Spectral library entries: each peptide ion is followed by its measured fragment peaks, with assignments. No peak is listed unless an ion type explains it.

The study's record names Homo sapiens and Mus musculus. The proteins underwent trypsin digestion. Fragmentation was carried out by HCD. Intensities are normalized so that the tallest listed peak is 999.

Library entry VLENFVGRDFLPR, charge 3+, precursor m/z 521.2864
120.081;105 = imm(F)
175.119;79 = y1
185.165;425 = a2
213.160;133 = b2
215.139;43 = int. LE-CO
243.134;38 = int. LE
244.094;41 = int. EN
255.145;78 = y2-NH3
272.171;83 = y2
430.743;56 = y7(2+)
480.275;78 = y8(2+)
532.324;117 = y4
553.808;86 = y9(2+)
610.830;254 = y10(2+)
647.356;34 = y5
666.344;92 = y11-H2O(2+)
666.846;106 = y11-H2O(2+) M+1
675.351;999 = y11(2+)
731.893;544 = y12(2+)
843.441;92 = y7-NH3
Match probability: 99%